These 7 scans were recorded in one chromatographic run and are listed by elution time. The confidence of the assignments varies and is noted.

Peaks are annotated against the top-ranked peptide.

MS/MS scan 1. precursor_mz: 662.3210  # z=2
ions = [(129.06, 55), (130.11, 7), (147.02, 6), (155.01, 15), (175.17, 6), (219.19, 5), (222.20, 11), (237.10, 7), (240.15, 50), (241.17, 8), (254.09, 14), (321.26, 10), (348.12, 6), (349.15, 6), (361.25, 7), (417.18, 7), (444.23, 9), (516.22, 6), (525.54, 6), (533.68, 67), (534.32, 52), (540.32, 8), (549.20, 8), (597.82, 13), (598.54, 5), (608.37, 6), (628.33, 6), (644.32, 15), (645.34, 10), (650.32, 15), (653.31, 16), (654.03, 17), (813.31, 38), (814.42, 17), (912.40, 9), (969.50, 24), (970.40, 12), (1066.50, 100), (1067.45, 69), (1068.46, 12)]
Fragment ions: 175.17 y1 +R; 549.20 y4 +N[Deamidated]VC[Carbamidomethyl]; 650.32 y5 +T; 813.31 y6 +Y; 912.40 y7 +V; 969.50 y8 +G; 1066.50 y9 +P; 533.68 y9(2+); 597.82 y10(2+) +K; 417.18 y3-NH3; 240.15 b2-H2O; 653.31 precursor-H2O(2+); 814.42 y6 iso1; 970.40 y8 iso1; 1067.45 y9 iso1
Call: EKPGVYTN[Deamidated]VC[Carbamidomethyl]R [very likely, 95%]
PTMs: deamidation on N8 and carbamidomethylation on C10
Taxon: Homo sapiens
Neutral mass: 1322.627 Da
Residues whose order the peaks leave open: N8-C10

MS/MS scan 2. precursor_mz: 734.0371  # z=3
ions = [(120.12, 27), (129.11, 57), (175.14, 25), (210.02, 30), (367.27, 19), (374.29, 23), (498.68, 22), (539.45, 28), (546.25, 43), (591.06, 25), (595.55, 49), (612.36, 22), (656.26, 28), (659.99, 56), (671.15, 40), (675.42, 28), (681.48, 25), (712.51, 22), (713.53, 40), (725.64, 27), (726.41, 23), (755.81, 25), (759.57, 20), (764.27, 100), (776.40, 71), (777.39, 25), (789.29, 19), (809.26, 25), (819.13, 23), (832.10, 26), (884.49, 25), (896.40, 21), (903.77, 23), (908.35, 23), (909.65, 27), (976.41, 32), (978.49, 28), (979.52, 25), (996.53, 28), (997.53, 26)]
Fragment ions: 374.29 y4; 546.25 y6 +GD; 675.42 y7 +Q[Deamidated]; 776.40 y8 +T; 976.41 y10 +SL; 367.27 b4; 595.55 b6 +VQ[Deamidated]; 896.40 b9 +GED; 656.26 b13(2+); 129.11 y1-H2O; 819.13 b16-H2O(2+); 777.39 y8 iso1
Call: VPVAVQ[Deamidated]GEDTVQSLTQ[Deamidated]GDGVAK [toss-up, 40%] / VPVAVQGEDTVQ[Deamidated]SLTQ[Deamidated]GDGVAK [toss-up, 40%] / something unlisted [long shot, 20%]
Same sequence; the site is what is uncertain.
Taxon: Homo sapiens
Neutral mass: 2199.089 Da

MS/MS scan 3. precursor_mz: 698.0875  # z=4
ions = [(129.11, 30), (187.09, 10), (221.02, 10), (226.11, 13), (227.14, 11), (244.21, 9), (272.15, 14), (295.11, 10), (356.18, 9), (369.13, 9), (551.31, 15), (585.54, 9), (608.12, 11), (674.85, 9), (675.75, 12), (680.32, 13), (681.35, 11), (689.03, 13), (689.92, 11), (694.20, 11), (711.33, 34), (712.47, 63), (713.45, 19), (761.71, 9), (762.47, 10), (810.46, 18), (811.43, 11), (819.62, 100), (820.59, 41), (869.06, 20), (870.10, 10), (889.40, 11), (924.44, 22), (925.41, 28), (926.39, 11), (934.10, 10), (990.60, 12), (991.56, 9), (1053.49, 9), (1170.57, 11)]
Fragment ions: 551.31 y4; 711.33 y5 +C[Carbamidomethyl]; 356.18 y5(2+); 810.46 y6 +V; 925.41 y7 +N[Deamidated]; 1053.49 y8 +Q; 712.47 b12(2+); 819.62 b14(2+) +VD; 869.06 b15(2+) +V; 990.60 b17(2+) +QN[Deamidated]; 129.11 y1-H2O; 674.85 y11-H2O(2+); 272.15 b2-NH3; 369.13 b3-NH3; 811.43 y6 iso1; 926.39 y7 iso1
Call: C[Carbamidomethyl]KPVN[Deamidated]TFVHEPLVDVQN[Deamidated]VC[Carbamidomethyl]FQEK [toss-up, 50%] / C[Carbamidomethyl]KPVN[Deamidated]TFVHEPLVDVQ[Deamidated]NVC[Carbamidomethyl]FQEK [long shot, 30%] / something unlisted [long shot, 20%]
Same sequence; the site is what is uncertain.
Neutral mass: 2788.321 Da

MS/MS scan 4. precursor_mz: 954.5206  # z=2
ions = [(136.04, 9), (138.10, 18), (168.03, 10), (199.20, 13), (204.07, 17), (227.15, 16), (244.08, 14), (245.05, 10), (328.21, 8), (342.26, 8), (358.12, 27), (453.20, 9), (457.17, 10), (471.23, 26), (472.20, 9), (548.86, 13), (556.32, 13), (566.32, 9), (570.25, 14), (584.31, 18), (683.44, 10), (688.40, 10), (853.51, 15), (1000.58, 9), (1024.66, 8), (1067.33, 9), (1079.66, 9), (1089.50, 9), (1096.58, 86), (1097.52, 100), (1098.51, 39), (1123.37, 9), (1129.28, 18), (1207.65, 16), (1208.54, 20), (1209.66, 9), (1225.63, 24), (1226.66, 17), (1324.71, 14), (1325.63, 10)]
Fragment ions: 244.08 y2 +PK; 688.40 y6; 1096.58 y10; 548.86 y10(2+); 1225.63 y11 +Q[Deamidated]; 1324.71 y12 +V; 227.15 b2 +LL; 471.23 b4 +ED; 584.31 b5 +L; 683.44 b6 +V; 570.25 y5-NH3; 1207.65 y11-H2O; 1208.54 y11-NH3; 453.20 b4-H2O; 566.32 b5-H2O; 1089.50 b10-H2O; 199.20 a2; 328.21 a3; 556.32 a5; 1079.66 y10-NH3 or a10; 472.20 b4 iso1; 1209.66 y11-NH3 iso1; 1226.66 y11 iso1; 1325.63 y12 iso1
Call: LLEDLVQ[Deamidated]PPTITQQSPK [long shot, 35%] / LLEDLVQPPTITQ[Deamidated]QSPK [long shot, 20%] / LLEDLVQPPTITQQ[Deamidated]SPK [long shot, 15%] / something unlisted [long shot, 30%]
Same sequence; the site is what is uncertain.
Neutral mass: 1907.027 Da

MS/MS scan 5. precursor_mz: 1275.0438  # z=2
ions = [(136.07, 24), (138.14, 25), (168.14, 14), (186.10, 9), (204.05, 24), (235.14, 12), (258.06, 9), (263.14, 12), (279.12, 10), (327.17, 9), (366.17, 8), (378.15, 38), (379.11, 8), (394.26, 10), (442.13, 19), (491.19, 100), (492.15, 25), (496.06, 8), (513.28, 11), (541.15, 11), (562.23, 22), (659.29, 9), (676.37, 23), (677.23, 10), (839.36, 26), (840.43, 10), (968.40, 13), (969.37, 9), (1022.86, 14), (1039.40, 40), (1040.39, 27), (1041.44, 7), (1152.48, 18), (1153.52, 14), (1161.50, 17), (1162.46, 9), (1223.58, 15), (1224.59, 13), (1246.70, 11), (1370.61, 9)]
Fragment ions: 394.26 y3 +C[Carbamidomethyl]SK; 491.19 y4 +P; 562.23 y5 +A; 676.37 y6 +N; 839.36 y7 +Y; 968.40 y8 +E; 1039.40 y9 +A; 1152.48 y10 +I; 1223.58 y11 +A; 1370.61 y12 +F; 263.14 b2 +VY; 378.15 b3 +D; 541.15 b4 +Y; 659.29 y6-NH3; 235.14 a2; 513.28 a4; 136.07 Imm-Y; 379.11 b3 iso1; 492.15 y4 iso1; 677.23 y6 iso1; 840.43 y7 iso1; 969.37 y8 iso1; 1040.39 y9 iso1; 1153.52 y10 iso1; 1224.59 y11 iso1
Call: VYDYYETDEFAIAEYNAPC[Carbamidomethyl]SK isolated at M+1 [likely, 80%] / something unlisted [long shot, 20%]
Neutral mass: 2548.073 Da (M+1 peak)

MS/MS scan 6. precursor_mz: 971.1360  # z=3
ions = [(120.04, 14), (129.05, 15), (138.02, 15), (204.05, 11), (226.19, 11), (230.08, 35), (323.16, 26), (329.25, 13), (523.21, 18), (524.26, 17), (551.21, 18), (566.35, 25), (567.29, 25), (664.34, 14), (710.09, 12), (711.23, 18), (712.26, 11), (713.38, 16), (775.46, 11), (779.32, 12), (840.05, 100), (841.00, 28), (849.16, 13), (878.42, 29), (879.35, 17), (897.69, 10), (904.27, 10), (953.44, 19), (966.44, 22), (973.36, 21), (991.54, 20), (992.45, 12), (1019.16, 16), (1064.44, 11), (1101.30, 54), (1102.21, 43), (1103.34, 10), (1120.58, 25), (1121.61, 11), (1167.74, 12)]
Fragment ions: nothing assigned
Call: unidentified
Neutral mass: 2910.386 Da

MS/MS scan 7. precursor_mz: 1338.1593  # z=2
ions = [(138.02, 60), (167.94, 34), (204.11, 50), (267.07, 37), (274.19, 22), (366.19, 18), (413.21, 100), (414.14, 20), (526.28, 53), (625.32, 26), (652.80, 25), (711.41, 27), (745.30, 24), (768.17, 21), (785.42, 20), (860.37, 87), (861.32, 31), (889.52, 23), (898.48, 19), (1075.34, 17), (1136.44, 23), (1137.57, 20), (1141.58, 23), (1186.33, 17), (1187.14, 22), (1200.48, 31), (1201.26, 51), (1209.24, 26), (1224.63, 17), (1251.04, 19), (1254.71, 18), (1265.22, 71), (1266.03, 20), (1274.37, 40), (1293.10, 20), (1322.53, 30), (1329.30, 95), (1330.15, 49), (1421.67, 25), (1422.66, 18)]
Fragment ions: 413.21 y3 +HEK; 526.28 y4 +L; 625.32 y5 +V; 785.42 y6 +C[Carbamidomethyl]; 898.48 y7 +L; 1141.58 y9 +NQ[Deamidated]; 1254.71 y10 +L; 745.30 b6; 860.37 b7 +D; 1136.44 b9 +YL; 1322.53 b11 +SV; 1421.67 b12 +V; 711.41 b12(2+); 889.52 b15(2+) +LNQ[Deamidated]; 1200.48 b20(2+); 1265.22 b21(2+) +E; 1251.04 y21-H2O(2+); 1329.30 precursor-H2O(2+); 414.14 y3 iso1; 861.32 b7 iso1; 1137.57 b9 iso1; 1422.66 b12 iso1
Call: RMPC[Carbamidomethyl]AEDYLSVVLNQ[Deamidated]LC[Carbamidomethyl]VLHEK [likely, 80%] / RMPC[Carbamidomethyl]AEDYLSVVLN[Deamidated]QLC[Carbamidomethyl]VLHEK [long shot, 15%]
Same sequence; the site is what is uncertain.
Taxon: Homo sapiens
Neutral mass: 2674.304 Da

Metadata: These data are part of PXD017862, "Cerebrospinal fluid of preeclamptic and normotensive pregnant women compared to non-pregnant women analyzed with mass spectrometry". Source organism: Homo sapiens. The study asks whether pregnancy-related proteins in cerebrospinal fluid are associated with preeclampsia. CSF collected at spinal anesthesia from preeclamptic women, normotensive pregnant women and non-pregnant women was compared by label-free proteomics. CSF (1 mL) taken before anesthetic administration, centrifuged within one hour, stored at -80 °C; label-free LC-MS/MS on an Orbitrap Fusion Lumos. Sample details: material: cerebrospinal fluid; clinical group: non-pregnant. Peptides were generated by digestion with trypsin. Setup: Orbitrap Fusion Lumos, HCD. The fragment scans are low resolution (about ±0.5 m/z).